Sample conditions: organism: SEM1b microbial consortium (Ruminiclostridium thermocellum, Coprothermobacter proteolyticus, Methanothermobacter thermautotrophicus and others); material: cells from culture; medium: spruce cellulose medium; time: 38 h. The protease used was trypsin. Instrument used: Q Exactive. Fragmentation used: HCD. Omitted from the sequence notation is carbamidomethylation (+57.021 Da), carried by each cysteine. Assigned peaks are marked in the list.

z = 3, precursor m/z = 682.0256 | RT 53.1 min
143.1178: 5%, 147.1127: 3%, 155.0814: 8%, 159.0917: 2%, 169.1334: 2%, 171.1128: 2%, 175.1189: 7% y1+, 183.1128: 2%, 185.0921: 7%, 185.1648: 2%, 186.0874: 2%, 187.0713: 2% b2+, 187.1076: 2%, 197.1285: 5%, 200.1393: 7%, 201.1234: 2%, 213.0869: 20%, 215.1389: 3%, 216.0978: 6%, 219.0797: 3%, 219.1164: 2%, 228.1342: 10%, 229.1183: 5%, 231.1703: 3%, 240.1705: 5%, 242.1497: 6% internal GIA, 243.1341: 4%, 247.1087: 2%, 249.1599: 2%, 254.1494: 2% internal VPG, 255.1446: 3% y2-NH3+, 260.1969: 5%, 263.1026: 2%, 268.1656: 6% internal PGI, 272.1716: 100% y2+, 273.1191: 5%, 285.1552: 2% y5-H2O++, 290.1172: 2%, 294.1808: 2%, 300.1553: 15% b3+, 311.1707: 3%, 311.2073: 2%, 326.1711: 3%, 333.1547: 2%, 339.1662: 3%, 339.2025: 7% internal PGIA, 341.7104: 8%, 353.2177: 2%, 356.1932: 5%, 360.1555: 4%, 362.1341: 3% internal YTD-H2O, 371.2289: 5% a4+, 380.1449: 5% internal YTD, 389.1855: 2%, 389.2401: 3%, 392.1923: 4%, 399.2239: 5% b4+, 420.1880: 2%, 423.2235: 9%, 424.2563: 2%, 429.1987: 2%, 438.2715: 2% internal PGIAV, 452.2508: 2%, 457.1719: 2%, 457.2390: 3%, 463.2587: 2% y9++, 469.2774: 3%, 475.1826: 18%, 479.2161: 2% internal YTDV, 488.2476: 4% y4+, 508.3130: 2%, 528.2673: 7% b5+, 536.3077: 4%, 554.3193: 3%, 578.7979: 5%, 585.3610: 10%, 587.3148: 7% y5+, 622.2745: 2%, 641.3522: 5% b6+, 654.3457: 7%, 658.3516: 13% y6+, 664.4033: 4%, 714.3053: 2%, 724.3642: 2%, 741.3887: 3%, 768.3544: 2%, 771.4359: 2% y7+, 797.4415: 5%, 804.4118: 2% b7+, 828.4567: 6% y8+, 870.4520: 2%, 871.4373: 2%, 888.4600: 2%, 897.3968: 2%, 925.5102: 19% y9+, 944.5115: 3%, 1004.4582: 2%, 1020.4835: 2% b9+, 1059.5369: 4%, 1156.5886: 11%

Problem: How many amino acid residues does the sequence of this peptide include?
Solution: Number of residues: 19.

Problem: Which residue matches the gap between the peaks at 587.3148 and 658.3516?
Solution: Measured gap 71.0368 versus residue mass 71.0371: a match to alanine (A).

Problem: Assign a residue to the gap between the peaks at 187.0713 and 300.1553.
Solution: The difference is 113.0840, which corresponds to leucine or isoleucine (L/I), residue mass 113.0841.

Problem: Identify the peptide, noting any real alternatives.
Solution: ADLVEIYTDVPGIAVTDPR
How sure: high